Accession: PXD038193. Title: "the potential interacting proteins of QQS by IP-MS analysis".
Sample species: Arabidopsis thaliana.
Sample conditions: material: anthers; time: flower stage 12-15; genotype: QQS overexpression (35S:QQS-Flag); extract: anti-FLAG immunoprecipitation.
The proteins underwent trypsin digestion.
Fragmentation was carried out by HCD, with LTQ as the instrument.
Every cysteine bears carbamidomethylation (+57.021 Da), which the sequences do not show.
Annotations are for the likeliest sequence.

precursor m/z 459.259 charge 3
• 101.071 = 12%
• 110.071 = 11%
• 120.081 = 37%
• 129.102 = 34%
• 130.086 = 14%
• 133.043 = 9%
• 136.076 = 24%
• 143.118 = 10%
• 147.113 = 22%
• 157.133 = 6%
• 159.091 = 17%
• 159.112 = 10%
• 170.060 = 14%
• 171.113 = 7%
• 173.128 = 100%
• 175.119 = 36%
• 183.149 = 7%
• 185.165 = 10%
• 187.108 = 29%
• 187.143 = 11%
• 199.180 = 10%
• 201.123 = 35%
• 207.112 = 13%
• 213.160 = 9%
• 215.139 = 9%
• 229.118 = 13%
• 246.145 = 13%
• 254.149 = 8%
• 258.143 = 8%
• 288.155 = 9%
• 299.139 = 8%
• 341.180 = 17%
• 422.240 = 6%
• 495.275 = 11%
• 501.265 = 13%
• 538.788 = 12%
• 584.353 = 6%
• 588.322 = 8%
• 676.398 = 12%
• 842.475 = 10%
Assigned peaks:
ion	m/z
y1 +K	147.113
y4 +PEQ	501.265
y8	842.475
y9(2+) +F	495.275
y10(2+) +S	538.788
y11(2+) +V	588.322
b2 +TV	201.123
y1-H2O	129.102
y1-NH3	130.086
y2-NH3	258.143
a2	173.128
int VS-CO	159.112
int VS	187.108
Q immonium	101.071
F immonium	120.081
Assignment: TVVSFGGVKPEQK
ID confidence: very high, 99%
Modifications: none; Chemical formula: C62H102N16O19; Theoretical neutral mass: 1374.7507 Da; Backbone bonds with an ion: 6 of 12; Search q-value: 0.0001; Measured neutral mass: 1374.755 Da